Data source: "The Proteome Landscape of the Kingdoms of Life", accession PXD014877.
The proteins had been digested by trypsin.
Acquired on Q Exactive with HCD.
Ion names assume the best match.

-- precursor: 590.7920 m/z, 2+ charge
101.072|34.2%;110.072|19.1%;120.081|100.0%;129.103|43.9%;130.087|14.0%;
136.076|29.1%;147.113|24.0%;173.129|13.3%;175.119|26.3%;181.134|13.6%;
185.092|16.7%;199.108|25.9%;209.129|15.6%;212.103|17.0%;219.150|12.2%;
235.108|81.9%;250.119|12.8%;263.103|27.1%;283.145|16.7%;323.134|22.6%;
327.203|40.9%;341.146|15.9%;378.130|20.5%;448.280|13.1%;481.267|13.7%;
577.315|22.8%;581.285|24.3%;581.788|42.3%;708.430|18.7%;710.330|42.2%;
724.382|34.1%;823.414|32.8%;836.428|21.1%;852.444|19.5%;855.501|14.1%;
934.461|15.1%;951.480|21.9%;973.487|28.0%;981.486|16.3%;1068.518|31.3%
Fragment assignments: 101.072 [a1]; 120.081 [imm F]; 175.119 [y1]; 212.103 [b2-H2O]; 341.146 [b3-NH3]; 581.285 [y4]; 581.788 [p-H2O++]; 710.330 [y5]; 823.414 [y6]; 951.480 [y7]
Best candidate: QTQLEQMFR
Assignment confidence: 0.99
Modified residues: none
Molecular formula: C50H81N15O16S
Calculated mass: 1179.5706 Da
Error: -1.0 ppm
Bond coverage: 5 of 8
Species: Gallus gallus
Stretches of unproven order: Q1-T2, Q6-F8